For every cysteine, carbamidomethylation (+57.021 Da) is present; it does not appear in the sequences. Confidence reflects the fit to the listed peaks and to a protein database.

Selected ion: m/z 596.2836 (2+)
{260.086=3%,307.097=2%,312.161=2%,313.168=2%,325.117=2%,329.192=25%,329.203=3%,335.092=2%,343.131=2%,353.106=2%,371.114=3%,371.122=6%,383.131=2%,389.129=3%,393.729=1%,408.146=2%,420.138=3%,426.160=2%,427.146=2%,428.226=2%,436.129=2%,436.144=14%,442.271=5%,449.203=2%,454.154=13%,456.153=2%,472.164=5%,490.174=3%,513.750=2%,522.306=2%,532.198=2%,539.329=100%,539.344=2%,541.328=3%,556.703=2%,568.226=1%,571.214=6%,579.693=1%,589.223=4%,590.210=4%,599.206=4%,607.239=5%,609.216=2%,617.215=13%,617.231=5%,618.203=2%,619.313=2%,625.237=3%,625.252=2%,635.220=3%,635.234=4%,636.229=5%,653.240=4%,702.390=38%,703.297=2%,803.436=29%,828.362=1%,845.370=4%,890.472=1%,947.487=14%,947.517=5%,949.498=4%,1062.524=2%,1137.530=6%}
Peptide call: EDGSTYPIPGR (99%)
Mods: none; Chemical formula: C51H78N14O19; Theoretical neutral mass: 1190.5568 Da; Mass error: -3.5 ppm; Cleavages seen: 8 of 10; Observed mass: 1190.553 Da; Peptide ends: one end was not made by the enzyme; Stretches of unproven order: P9-R11
Ion assignments: 260.086: internal-DGS, 312.161: y3-NH3+, 329.192: y3+, 371.122: b4-H2O+, 389.129: b4+, 442.271: y4+, 449.203: internal-STYP, 472.164: b5-H2O+, 490.174: b5+, 522.306: y5-NH3+, 539.329: y5+, 635.234: b6-H2O+, 653.240: b6+, 702.390: y6+, 803.436: y7+, 845.370: b8-H2O+, 890.472: y8+, 947.487: y9+, 1062.524: y10+

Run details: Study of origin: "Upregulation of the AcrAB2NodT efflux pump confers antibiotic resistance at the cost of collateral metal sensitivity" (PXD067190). The sample under study is from Caulobacter vibrioides. The study asks what physiological cost comes from constitutive upregulation of the AcrAB2NodT efflux pump in a Caulobacter vibrioides tipR deletion mutant, which is sensitive to copper and other transition metals. Whole-cell proteomes of exponential-phase cultures, treated with copper for one hour, were analysed by LC-MS/MS. Exponential cultures treated 1 h with 190 µM CuSO4, fixed in paraformaldehyde, lysed by cell disruption with SDS; FASP digestion; nanoElute C18 nano-LC on timsTOF Pro with PASEF acquisition. Sample details: material: whole cells (total protein fraction). Digestion of the proteins employed trypsin. Instrument = timsTOF Pro.